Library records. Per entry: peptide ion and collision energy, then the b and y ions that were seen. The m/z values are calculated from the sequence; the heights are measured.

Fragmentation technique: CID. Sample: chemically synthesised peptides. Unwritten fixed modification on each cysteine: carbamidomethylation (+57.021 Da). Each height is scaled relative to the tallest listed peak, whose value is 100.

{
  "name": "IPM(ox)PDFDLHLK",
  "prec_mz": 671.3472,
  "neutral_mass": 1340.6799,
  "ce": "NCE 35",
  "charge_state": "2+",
  "mz_values": [211.14, 260.20, 313.19, 358.18, 386.72, 397.26, 444.23, 455.23, 492.76, 510.34, 541.75, 566.28, 570.26, 598.29, 614.81, 625.37, 717.33, 772.44, 832.35, 887.46, 945.44, 984.51, 1082.50, 1131.55, 1195.58, 1228.60],
  "intensity_values": [2, 3, 1, 4, 2, 2, 2, 1, 3, 21, 13, 36, 3, 16, 100, 6, 3, 7, 16, 3, 2, 55, 6, 10, 5, 2],
  "ann": ["b2+", "y2+", "y5++", "b3+", "y6++", "y3+", "y7++", "b4+", "y8++", "y4+", "b9++", "y9++", "b5+", "b10++", "y10++", "y5+", "b6+", "y6+", "b7+", "y7+", "b8+", "y8+", "b9+", "y9+", "b10+", "y10+"]
}

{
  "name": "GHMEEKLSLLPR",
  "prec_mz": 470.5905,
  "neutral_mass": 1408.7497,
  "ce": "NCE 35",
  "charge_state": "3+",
  "mz_values": [175.12, 193.13, 195.09, 228.09, 249.67, 272.17, 293.19, 326.13, 349.73, 385.26, 413.20, 413.78, 455.17, 456.72, 478.30, 498.34, 513.26, 542.82, 569.80, 584.21, 585.37, 608.34, 618.33, 698.46, 712.31, 825.39, 826.55, 912.42, 955.59, 1025.51, 1138.59],
  "intensity_values": [3, 1, 36, 1, 2, 19, 2, 15, 7, 34, 46, 46, 18, 31, 12, 34, 11, 21, 6, 33, 100, 92, 2, 19, 23, 4, 4, 1, 1, 1, 1],
  "ann": ["y1+", "y3++", "b2+", "b4++", "y4++", "y2+", "y5++", "b3+", "y6++", "y3+", "b7++", "y7++", "b4+", "b8++", "y8++", "y4+", "b9++", "y9++", "b10++", "b5+", "y5+", "y10++", "b11++", "y6+", "b6+", "b7+", "y7+", "b8+", "y8+", "b9+", "b10+"]
}

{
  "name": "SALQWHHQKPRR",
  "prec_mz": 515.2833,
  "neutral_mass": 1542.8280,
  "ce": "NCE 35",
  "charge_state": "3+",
  "mz_values": [159.08, 166.11, 175.12, 214.64, 272.16, 278.69, 331.22, 342.72, 362.18, 400.22, 411.25, 428.27, 430.71, 479.78, 494.74, 556.37, 558.79, 572.82, 586.30, 636.84, 684.43, 685.37, 693.39, 728.91, 821.49, 860.42, 958.54, 988.47, 1116.57, 1213.62, 1272.68],
  "intensity_values": [4, 1, 8, 2, 11, 3, 1, 11, 1, 5, 32, 10, 2, 48, 9, 4, 10, 93, 5, 64, 10, 28, 100, 5, 1, 4, 1, 3, 2, 1, 1],
  "ann": ["b2+", "y2++", "y1+", "y3++", "b3+", "y4++", "y2+", "y5++", "b6++", "b4+", "y6++", "y3+", "b7++", "y7++", "b8++", "y4+", "b9++", "y8++", "b5+", "y9++", "y5+", "b11++", "y10++", "y11++", "y6+", "b7+", "y7+", "b8+", "b9+", "b10+", "y9+"]
}

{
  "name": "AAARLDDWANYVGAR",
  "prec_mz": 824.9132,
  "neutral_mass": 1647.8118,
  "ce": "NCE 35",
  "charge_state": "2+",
  "mz_values": [246.16, 303.18, 357.18, 370.22, 402.25, 450.22, 483.30, 485.74, 526.25, 542.76, 565.31, 598.33, 624.29, 640.31, 679.35, 702.34, 713.36, 718.36, 750.39, 753.88, 789.39, 899.44, 936.47, 970.47, 1051.50, 1084.52, 1166.52, 1247.58, 1279.61, 1346.65, 1403.67, 1435.71, 1474.71, 1506.74],
  "intensity_values": [1, 1, 1, 3, 1, 1, 3, 1, 2, 1, 3, 27, 2, 1, 4, 1, 84, 1, 6, 1, 1, 2, 100, 3, 30, 5, 7, 3, 7, 4, 1, 1, 4, 1],
  "ann": ["y2+", "y3+", "b7++", "b4+", "y4+", "b8++", "b5+", "b9++", "y9++", "b10++", "y5+", "b6+", "b11++", "y11++", "y6+", "b13++", "b7+", "y12++", "y7+", "y13++", "y14++", "b8+", "y8+", "b9+", "y9+", "b10+", "y10+", "b11+", "y11+", "b12+", "b13+", "y12+", "b14+", "y13+"]
}

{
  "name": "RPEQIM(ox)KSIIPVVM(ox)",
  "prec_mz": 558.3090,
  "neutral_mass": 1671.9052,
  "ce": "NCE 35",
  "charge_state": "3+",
  "mz_values": [166.05, 192.11, 254.16, 256.13, 265.12, 364.19, 383.20, 386.19, 450.24, 451.77, 461.24, 511.26, 525.29, 550.30, 574.33, 581.83, 606.84, 624.35, 655.37, 687.41, 704.90, 710.38, 754.44, 758.91, 771.38, 774.44, 899.48, 902.54, 986.51, 1049.57, 1099.59, 1212.68],
  "intensity_values": [5, 1, 1, 1, 11, 1, 1, 1, 1, 1, 15, 1, 1, 1, 1, 1, 22, 1, 1, 1, 39, 1, 100, 1, 2, 1, 1, 1, 1, 1, 1, 1],
  "ann": ["y1+", "b3++", "b2+", "b4++", "y2+", "y3+", "b3+", "b6++", "b7++", "y8++", "y4+", "b4+", "y9++", "b9++", "y5+", "y10++", "b10++", "b5+", "b11++", "y6+", "b12++", "y12++", "b13++", "y13++", "b6+", "y7+", "b7+", "y8+", "b8+", "y9+", "b9+", "b10+"]
}